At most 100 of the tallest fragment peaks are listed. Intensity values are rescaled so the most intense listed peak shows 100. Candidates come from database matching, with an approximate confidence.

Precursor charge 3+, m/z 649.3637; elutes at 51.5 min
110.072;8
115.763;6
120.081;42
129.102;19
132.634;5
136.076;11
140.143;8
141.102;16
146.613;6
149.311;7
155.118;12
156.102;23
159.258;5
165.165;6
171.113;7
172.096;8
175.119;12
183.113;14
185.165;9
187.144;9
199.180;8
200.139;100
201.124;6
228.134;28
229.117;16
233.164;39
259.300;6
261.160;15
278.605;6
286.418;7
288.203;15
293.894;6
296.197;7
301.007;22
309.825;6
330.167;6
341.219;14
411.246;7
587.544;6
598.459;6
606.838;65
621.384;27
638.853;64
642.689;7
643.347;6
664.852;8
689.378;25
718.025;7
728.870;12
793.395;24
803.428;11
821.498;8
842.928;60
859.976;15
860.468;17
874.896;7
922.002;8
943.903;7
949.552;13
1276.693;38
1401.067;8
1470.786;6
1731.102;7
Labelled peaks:
- 175.12: y1
- 411.25: y3
- 621.38: y5
- 821.50: y6
- 949.55: y7
- 1276.69: y10
- 638.85: y10++
- 689.38: y11++
- 803.43: y13++
- 859.98: y14++
- 228.13: b2
- 341.22: b3
- 200.14: a2
- 330.17: int DLT
- 110.07: H immonium
Putative peptide: NILDLTPTEQK[+72.0211]PIHVR (fairly high, 90%)
Chemical formula: C86H144N24O27
Calculated monoisotopic mass: 1945.0633 Da
Error: +3.1 ppm
Backbone bonds with an ion: 9 of 15
Measured neutral mass: 1945.069 Da
Residues the ladder does not order: N1-I2, D4-L5, P7-E9, P12-I13, H14-V15

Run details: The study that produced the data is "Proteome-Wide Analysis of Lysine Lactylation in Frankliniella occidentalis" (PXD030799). The sample comes from Frankliniella sp. BIOUG14947-G11. The sample: material: whole insect; extract: anti-lactyllysine immunoaffinity enrichment. Digestion protease: trypsin. Instrument used: Q Exactive HF. Fragmentation used: HCD.